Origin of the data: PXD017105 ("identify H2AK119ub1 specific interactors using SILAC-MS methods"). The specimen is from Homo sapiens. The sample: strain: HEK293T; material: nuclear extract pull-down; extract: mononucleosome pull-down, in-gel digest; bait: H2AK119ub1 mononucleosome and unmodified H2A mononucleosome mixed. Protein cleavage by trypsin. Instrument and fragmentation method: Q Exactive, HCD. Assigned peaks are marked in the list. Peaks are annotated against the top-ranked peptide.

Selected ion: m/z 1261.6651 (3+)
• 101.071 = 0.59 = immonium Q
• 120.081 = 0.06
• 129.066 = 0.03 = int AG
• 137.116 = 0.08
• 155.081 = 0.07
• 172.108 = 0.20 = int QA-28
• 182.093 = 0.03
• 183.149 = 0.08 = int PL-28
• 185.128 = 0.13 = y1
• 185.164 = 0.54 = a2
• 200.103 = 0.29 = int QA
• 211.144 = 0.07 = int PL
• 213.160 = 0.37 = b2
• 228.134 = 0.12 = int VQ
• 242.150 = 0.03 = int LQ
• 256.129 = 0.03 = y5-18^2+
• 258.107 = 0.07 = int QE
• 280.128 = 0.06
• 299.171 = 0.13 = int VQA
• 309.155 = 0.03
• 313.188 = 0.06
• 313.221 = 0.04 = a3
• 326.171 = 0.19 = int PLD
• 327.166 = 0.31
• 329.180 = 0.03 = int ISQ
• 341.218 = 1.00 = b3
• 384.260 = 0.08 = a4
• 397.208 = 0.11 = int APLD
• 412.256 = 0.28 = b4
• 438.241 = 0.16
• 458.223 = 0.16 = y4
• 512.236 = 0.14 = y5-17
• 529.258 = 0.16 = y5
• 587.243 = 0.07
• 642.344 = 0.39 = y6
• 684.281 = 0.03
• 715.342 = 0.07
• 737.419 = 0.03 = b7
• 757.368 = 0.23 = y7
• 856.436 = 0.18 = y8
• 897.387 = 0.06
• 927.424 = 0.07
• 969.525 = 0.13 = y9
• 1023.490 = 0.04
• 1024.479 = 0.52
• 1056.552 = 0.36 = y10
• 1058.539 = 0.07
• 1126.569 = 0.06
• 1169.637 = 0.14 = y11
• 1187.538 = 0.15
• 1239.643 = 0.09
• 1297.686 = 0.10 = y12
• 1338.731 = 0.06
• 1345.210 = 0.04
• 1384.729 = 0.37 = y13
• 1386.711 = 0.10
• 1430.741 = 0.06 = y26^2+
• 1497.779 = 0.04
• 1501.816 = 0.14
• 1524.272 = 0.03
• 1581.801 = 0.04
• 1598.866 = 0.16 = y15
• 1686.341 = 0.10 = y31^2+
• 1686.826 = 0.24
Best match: LVQAPLDADGDNVLQEK[+8.0142]EQITISQLSLVDLAGSER[+10.0083], very strong, 99%
Mods: a heavy SILAC label on K17 and a heavy SILAC label on R35
Calculated mass: 3781.9704 Da
Precursor error: +0.8 ppm
Bond coverage: 17 of 34
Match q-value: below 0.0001
Protein: Kinesin-like protein KIF23 (KIF23, Q02241)
Residues: 309-343
Organism: Homo sapiens